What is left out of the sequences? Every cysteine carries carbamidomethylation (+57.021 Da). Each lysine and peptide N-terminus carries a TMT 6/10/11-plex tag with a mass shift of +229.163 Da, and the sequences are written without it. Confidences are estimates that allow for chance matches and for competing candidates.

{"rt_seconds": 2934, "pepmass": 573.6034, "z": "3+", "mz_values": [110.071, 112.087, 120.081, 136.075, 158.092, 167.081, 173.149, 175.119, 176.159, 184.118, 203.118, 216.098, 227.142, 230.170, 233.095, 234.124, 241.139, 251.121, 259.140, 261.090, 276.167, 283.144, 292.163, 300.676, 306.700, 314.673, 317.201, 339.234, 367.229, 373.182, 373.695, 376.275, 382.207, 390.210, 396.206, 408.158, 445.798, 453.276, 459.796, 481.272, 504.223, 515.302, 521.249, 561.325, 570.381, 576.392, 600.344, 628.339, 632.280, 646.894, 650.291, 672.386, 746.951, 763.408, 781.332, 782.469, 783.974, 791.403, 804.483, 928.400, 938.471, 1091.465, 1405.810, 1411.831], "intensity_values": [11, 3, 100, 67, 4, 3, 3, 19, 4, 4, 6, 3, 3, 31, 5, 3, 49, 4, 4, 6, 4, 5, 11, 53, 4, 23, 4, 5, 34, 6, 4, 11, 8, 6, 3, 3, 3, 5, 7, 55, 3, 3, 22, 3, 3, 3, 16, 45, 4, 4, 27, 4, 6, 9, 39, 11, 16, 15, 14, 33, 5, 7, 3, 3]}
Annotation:
m/z 110.071: immonium H
m/z 112.087: immonium R-NH3
m/z 120.081: immonium F
m/z 136.075: immonium Y
m/z 158.092: y1-NH3
m/z 175.119: y1
m/z 184.118: b1^2+
m/z 216.098: internal NT
m/z 230.170: cleaved tag
m/z 233.095: internal ME-CO
m/z 241.139: b2^2+
m/z 259.140: y2-NH3
m/z 261.090: internal ME
m/z 276.167: y2
m/z 314.673: b3^2+
m/z 339.234: a1
m/z 367.229: b1
m/z 373.182: y3-NH3
m/z 390.210: y3
m/z 396.206: b4^2+
m/z 408.158: internal FME
m/z 453.276: a2
m/z 481.272: b2
m/z 504.223: y4-NH3
m/z 521.249: y4
m/z 600.344: a3
m/z 628.339: b3
m/z 632.280: y5-H2O
m/z 650.291: y5
m/z 763.408: a4
m/z 781.332: y6
m/z 791.403: b4
m/z 928.400: y7
m/z 938.471: b5
m/z 1091.465: y8
Rank 1: HNFYFMEMNTR (0.99)
Formula: C74[13C]4H112N19[15N]O20S2; Precursor error: -1.4 ppm; Backbone bonds with an ion: 10 of 10; From protein: Methylcrotonoyl-CoA carboxylase subunit alpha, mitochondrial (Mccc1, Q99MR8); Residues: 325-335; Species: Mus musculus

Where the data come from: Origin (species): Mus musculus. Sample details: strain: C57BL/6N; sex: male and female mixed in TMT set. Protease for the digest: trypsin. For these measurements the instrument was Orbitrap Exploris 240 and fragmentation was done by HCD.